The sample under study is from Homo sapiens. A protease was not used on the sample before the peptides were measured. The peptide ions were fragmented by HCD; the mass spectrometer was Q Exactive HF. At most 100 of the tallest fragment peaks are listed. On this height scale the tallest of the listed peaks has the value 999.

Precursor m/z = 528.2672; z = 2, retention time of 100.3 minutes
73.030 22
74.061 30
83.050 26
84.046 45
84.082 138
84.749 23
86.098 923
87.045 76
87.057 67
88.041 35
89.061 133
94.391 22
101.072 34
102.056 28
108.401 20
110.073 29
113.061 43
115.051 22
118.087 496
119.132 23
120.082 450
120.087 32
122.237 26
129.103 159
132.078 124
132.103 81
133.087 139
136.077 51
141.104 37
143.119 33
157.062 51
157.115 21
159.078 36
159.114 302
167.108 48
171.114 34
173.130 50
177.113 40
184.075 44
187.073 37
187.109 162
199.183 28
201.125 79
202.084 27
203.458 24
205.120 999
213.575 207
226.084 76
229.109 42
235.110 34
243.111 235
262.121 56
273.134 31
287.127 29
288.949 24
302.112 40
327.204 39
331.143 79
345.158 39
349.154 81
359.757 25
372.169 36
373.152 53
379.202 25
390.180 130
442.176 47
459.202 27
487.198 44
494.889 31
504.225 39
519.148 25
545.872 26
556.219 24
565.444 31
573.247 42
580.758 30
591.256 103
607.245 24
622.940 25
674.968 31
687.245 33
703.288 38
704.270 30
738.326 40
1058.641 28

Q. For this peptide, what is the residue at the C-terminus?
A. The residue is valine (V).

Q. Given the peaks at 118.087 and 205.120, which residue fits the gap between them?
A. Gap: 87.033 | Match: serine (S) | Residue mass: 87.032

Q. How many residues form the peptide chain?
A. The peptide has 9 residues.

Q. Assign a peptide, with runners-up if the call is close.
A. NQFNSFISV [99%]

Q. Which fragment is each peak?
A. 84.046 = imm. Q-NH3, 86.098 = imm. L/I, 87.057 = a1, 101.072 = imm. Q, 118.087 = y1, 120.082 = imm. F, 173.130 = internal IS-CO, 184.075 = internal NS-H2O, 187.109 = y2-H2O, 201.125 = internal IS, 202.084 = internal NS, 205.120 = y2, 226.084 = b2-NH3, 235.110 = internal SF, 243.111 = b2, 262.121 = internal FN, 331.143 = internal FNS-H2O, 349.154 = internal FNS, 372.169 = b3-H2O, 373.152 = b3-NH3, 390.180 = b3, 487.198 = b4-NH3, 504.225 = b4, 573.247 = b5-H2O, 591.256 = b5, 738.326 = b6